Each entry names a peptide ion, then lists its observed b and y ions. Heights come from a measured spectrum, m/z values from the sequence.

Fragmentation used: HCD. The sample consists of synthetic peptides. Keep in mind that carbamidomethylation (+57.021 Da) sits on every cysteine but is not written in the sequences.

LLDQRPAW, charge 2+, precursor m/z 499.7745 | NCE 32
[772.374:1.00] [y6] [657.347:0.57] [y5] [885.458:0.28] [y7] [227.175:0.11] [b2] [373.187:0.07] [y3] [529.288:0.07] [y4]
[794.452:0.06] [b7] [205.097:0.05] [y1] [626.362:0.04] [b5] [342.202:0.03] [b3] [276.134:0.02] [y2] [443.233:0.02] [y7(2+)]

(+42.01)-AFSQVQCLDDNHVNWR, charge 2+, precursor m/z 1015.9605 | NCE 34
[261.123:1.00] [b2] [475.241:0.63] [y3] [348.155:0.58] [b3] [825.411:0.54] [y6] [476.214:0.39] [b4] [940.438:0.34] [y7]
[1328.580:0.34] [y10] [574.310:0.33] [y4] [575.282:0.32] [b5] [175.119:0.31] [y1] [1055.465:0.30] [y8] [361.198:0.28] [y2]
[1456.639:0.28] [y11] [1457.611:0.26] [b12] [1168.549:0.25] [y9] [711.369:0.23] [y5] [1556.680:0.16] [b13] [1555.707:0.14] [y12]
[664.794:0.06] [y10(2+)] [778.844:0.06] [b13(2+)] [863.372:0.05] [b7] [729.309:0.03] [b12(2+)] [885.902:0.03] [y14(2+)] [728.823:0.02] [y11(2+)]
[528.236:0.01] [y8(2+)] [584.778:0.01] [y9(2+)] [842.386:0.01] [y13(2+)] [1683.766:0.01] [y13]

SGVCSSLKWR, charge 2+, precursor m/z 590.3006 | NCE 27
[468.740:1.00] [y7(2+)] [936.472:1.00] [y7] [776.441:0.83] [y6] [518.274:0.67] [y8(2+)] [361.198:0.33] [y2] [489.293:0.33] [y3]
[546.785:0.33] [y9(2+)] [689.409:0.33] [y5] [175.119:0.17] [y1] [244.129:0.17] [b3]

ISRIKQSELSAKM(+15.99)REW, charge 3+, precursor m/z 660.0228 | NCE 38
[942.537:1.00] [b8] [357.224:0.88] [b3] [598.404:0.85] [b5] [923.440:0.65] [y7] [471.772:0.52] [b8(2+)] [363.735:0.50] [b6(2+)]
[637.276:0.43] [y4] [726.462:0.43] [b6] [470.309:0.40] [b4] [490.241:0.40] [y3] [765.371:0.38] [y5] [836.408:0.32] [y6]
[528.314:0.30] [b9(2+)] [407.251:0.27] [b7(2+)] [462.224:0.27] [y7(2+)] [205.097:0.25] [y1] [201.123:0.22] [b2] [383.189:0.20] [y5(2+)]
[518.766:0.18] [y8(2+)] [813.494:0.18] [b7] [1036.524:0.18] [y8] [571.830:0.15] [b10(2+)] [1055.621:0.15] [b9] [418.708:0.12] [y6(2+)]
[811.422:0.12] [y13(2+)] [607.349:0.10] [b11(2+)] [1142.653:0.10] [b10] [671.396:0.08] [b12(2+)] [1213.690:0.08] [b11] [299.705:0.05] [b5(2+)]
[1252.599:0.05] [y10] [626.803:0.02] [y10(2+)]

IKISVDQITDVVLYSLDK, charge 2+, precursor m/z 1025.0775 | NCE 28
[1152.615:1.00] [y10] [1508.784:0.89] [y13] [242.186:0.67] [b2] [462.256:0.67] [y4] [1694.885:0.67] [y15] [738.403:0.56] [y6]
[1393.757:0.56] [y12] [355.270:0.44] [b3] [625.319:0.44] [y5] [656.398:0.33] [b6] [837.472:0.33] [y7] [897.540:0.33] [b8]
[1265.699:0.33] [y11] [1807.969:0.33] [y16] [147.113:0.22] [y1] [262.140:0.22] [y2] [375.224:0.22] [y3] [541.371:0.22] [b5]
[712.922:0.22] [b13(2+)] [936.540:0.22] [y8] [968.536:0.22] [y17(2+)] [1051.567:0.22] [y9] [1212.683:0.22] [b11] [1311.752:0.22] [b12]
[1424.836:0.22] [b13] [1587.899:0.22] [b14]

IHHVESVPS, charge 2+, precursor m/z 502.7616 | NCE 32
[203.103:1.00] [y2] [388.209:0.16] [b3] [616.320:0.09] [b5] [703.352:0.09] [b6] [487.278:0.08] [b4] [802.421:0.07] [b7]
[251.150:0.04] [b2] [617.314:0.03] [y6] [352.180:0.02] [b6(2+)]

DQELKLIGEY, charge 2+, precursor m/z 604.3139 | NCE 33
[182.081:1.00] [y1] [244.093:0.46] [b2] [373.135:0.34] [b3] [727.398:0.26] [b6] [964.535:0.25] [y8] [722.408:0.19] [y6]
[840.483:0.17] [b7] [486.219:0.16] [b4] [835.492:0.14] [y7] [614.314:0.09] [b5] [1026.547:0.09] [b9] [897.504:0.08] [b8]
[368.145:0.06] [y3]

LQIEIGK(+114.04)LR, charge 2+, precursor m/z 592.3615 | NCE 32
[942.573:1.00] [y7] [242.150:0.63] [b2] [829.489:0.61] [y6] [587.362:0.46] [y4] [700.446:0.39] [y5] [175.119:0.10] [y1]
[355.234:0.07] [b3] [484.277:0.06] [b4] [288.203:0.04] [y2] [530.341:0.04] [y3] [1070.632:0.03] [y8] [350.727:0.01] [y5(2+)]
[471.790:0.01] [y7(2+)]

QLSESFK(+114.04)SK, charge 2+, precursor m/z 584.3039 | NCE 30
[926.458:1.00] [y7] [710.383:0.59] [y5] [623.351:0.24] [y4] [476.283:0.22] [y3] [839.426:0.21] [y6] [234.145:0.20] [y2]
[242.150:0.17] [b2] [147.113:0.11] [y1] [1039.542:0.09] [y8] [463.733:0.07] [y7(2+)] [329.182:0.04] [b3] [420.217:0.02] [y6(2+)]

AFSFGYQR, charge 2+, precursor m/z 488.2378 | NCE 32
[757.363:1.00] [y6] [523.262:0.44] [y4] [670.331:0.30] [y5] [219.113:0.21] [b2] [175.119:0.07] [y1] [466.241:0.07] [y3]
[306.145:0.05] [b3] [303.178:0.03] [y2] [904.431:0.03] [y7] [335.669:0.02] [y5(2+)]